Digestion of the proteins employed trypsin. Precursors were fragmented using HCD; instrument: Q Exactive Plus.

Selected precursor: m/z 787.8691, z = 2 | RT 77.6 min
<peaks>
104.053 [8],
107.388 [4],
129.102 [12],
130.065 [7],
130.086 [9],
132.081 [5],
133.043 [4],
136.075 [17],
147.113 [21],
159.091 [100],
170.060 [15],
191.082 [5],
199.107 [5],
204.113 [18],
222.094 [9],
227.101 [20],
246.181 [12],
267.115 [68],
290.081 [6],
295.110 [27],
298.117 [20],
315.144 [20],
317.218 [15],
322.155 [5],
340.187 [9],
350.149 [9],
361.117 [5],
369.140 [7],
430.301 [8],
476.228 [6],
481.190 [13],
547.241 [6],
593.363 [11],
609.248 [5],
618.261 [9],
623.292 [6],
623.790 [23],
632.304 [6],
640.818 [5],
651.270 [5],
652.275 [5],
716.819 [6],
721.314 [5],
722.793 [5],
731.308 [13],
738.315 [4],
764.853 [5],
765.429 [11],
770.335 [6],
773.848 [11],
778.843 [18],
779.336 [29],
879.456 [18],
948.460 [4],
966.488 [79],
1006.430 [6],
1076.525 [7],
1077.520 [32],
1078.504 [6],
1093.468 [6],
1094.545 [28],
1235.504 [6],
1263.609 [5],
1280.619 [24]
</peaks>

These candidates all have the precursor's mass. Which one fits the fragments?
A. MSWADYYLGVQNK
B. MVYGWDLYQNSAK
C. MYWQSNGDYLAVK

C
Matched b and y ions per candidate: 1 for A, 1 for B and 13 for C.

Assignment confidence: near certain, 99%
Annotated peaks: y1 147.113, y2 246.181, y3 317.218, y4 430.301, y5 593.363, y8 879.456, y9 966.488, y10 1094.545, y11 1280.619, y11²⁺ 640.818, b2 295.110, b3 481.190, b4 609.248, y1-H2O 129.102, y1-NH3 130.086, y10-NH3 1077.520, y11-NH3 1263.609, y11-NH3²⁺ 632.304, a2 267.115, internal WQ 315.144, internal YW-CO 322.155, internal YW 350.149, imm M 104.053, imm Y 136.075, imm W 159.091